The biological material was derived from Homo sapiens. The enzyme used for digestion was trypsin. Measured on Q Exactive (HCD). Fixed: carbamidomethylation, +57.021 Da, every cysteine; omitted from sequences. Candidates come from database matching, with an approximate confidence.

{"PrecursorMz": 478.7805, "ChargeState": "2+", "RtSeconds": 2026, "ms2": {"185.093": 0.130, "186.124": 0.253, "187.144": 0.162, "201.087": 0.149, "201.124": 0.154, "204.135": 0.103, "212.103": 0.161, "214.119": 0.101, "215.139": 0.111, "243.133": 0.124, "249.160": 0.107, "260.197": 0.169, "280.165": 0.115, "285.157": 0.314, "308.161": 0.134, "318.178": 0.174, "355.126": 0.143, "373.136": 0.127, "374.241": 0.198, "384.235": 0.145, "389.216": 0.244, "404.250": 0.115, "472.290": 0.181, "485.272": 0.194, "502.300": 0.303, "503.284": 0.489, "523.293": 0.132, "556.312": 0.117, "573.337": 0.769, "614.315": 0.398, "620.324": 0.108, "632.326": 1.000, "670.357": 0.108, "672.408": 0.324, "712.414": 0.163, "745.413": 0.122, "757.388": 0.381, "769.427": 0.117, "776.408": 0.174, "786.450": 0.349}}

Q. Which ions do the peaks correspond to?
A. 204.135 -> y2 +GK; 318.178 -> y3 +N; 389.216 -> y4 +A; 502.300 -> y5 +L; 573.337 -> y6 +A; 672.408 -> y7 +V; 786.450 -> y8 +N; 285.157 -> b3 +GIN; 186.124 -> y2-H2O; 485.272 -> y5-NH3; 556.312 -> y6-NH3; 769.427 -> y8-NH3

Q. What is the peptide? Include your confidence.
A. GINVALANGK, probability 99%

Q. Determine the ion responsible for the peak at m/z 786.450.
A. The m/z 786.450 peak is y8, meaning the last 8 residues (NVALANGK), charge 1+.